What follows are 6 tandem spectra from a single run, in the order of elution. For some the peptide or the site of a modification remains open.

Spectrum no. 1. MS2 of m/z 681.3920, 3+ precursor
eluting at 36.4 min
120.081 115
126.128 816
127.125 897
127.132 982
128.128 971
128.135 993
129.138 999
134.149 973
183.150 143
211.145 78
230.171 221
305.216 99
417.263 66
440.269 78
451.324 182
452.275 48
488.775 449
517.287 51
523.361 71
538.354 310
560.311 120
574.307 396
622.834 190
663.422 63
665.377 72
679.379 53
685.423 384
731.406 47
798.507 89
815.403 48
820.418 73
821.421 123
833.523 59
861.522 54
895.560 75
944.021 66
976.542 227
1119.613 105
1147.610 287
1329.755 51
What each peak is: y11 2+ (622.834) | y12 2+ (679.379) | y7 (731.406)
Putative peptide: QNLLKSLERDIIEGGSLR picked at isotope +1 (60%)
Neutral mass: 2041.154 Da (M+1 peak)

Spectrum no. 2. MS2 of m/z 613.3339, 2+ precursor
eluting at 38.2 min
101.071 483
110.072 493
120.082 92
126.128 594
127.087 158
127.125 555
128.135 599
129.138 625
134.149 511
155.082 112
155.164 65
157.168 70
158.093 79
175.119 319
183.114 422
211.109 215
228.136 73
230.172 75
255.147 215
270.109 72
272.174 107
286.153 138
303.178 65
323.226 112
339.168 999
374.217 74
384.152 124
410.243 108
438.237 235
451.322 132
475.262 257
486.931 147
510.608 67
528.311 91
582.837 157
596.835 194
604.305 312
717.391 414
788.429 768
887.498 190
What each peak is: a1 (101.071) | y1-NH3 (158.093) | y1 (175.119) | b2-NH3 (211.109) | b2 (228.136) | y2-NH3 (286.153) | y2 (303.178) | b3 (339.168) | y3 (374.217) | a4 (410.243) | b4 (438.237) | y4 (475.262) | y5 (604.305) | y6 (717.391) | y7 (788.429) | y8 (887.498)
Putative peptide: QVQ(-17.03)VALETAQR (55%); else Q(-17.03)VQVALETAQR (20%)
Neutral mass: 1224.653 Da

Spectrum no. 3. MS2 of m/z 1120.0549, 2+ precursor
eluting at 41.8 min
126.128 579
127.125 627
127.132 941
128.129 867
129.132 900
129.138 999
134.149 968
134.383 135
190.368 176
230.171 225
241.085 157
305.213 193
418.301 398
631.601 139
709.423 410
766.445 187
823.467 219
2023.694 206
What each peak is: y6 (709.423) | y7 (766.445) | y8 (823.467)
Putative peptide: YQDGVYWAEFRGGAYSLKK picked at isotope +1 (55%); else YQ(+0.98)DGVYWAEFRGGAYSLKK (5%)
Neutral mass: 2238.095 Da (M+1 peak)

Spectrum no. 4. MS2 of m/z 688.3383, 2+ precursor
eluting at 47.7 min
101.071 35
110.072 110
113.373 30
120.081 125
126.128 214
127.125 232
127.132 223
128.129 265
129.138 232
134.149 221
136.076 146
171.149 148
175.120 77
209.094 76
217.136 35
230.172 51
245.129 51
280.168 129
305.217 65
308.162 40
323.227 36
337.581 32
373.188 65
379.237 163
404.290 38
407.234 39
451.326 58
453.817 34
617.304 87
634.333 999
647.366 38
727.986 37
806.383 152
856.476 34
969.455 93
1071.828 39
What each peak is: immonium Q (101.071) | immonium F (120.081) | immonium Y (136.076) | y1 (175.120) | b2 (209.094) | y2-NH3 (245.129) | a3 (280.168) | b3 (308.162) | y3-NH3 (373.188) | a4 (379.237) | b4 (407.234) | y5-NH3 (617.304) | y5 (634.333) | y7 (806.383) | y8 (969.455)
Putative peptide: Q(-17.03)PVVYGDPFQSR (70%)
Neutral mass: 1374.662 Da

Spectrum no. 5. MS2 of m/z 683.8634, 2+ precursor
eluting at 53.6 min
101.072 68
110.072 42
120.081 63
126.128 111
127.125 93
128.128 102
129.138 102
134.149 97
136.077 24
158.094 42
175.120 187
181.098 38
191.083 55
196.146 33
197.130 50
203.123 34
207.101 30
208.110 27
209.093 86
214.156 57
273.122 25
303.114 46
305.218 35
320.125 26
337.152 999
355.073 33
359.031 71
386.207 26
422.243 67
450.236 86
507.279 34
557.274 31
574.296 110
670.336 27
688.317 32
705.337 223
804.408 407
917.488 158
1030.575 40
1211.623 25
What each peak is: immonium Q (101.072) | y1-NH3 (158.094) | y1 (175.120) | a2 (181.098) | b2-H2O (191.083) | b2 (209.093) | y2-NH3 (273.122) | int. MGN (303.114) | b3-NH3 (320.125) | b3 (337.152) | y3-NH3 (386.207) | a4 (422.243) | b4 (450.236) | y9-NH3 2+ (507.279) | y5-NH3 (557.274) | y5 (574.296) | y6-NH3 (688.317) | y6 (705.337) | y7 (804.408) | y8 (917.488) | y9 (1030.575)
Putative peptide: Q(-17.03)PQLIVMGNLDR (45%); else QPQ(-17.03)LIVMGNLDR (25%)
Neutral mass: 1365.712 Da

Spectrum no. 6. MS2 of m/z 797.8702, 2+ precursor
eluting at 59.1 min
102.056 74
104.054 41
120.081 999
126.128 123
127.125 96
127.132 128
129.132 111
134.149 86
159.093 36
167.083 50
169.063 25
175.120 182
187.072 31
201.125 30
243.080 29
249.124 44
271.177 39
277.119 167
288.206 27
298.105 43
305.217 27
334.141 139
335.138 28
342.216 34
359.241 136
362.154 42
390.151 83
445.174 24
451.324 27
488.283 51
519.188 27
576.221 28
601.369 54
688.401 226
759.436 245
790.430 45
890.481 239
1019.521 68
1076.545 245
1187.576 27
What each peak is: immonium E (102.056) | immonium M (104.054) | immonium F (120.081) | int. EG-H2O (169.063) | y1 (175.120) | int. EG (187.072) | int. SL (201.125) | b2 (243.080) | int. FE-CO (249.124) | y2-NH3 (271.177) | int. FE (277.119) | y2 (288.206) | int. FEG (334.141) | y3-NH3 (342.216) | y3 (359.241) | a3 (362.154) | b3 (390.151) | y4 (488.283) | b4 (519.188) | b5 (576.221) | y5 (601.369) | y6 (688.401) | y7 (759.436) | y8 (890.481) | y9 (1019.521) | y10 (1076.545) | y11-H2O (1187.576)
Putative peptide: Q(-17.03)MFEGEMASLEALR (75%)
Neutral mass: 1593.726 Da

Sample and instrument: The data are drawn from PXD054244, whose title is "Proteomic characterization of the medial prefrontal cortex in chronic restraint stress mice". Species: Mus musculus. The sample: material: medial prefrontal cortex. Proteolytic enzyme: trypsin. The instrument used was Orbitrap Fusion Lumos.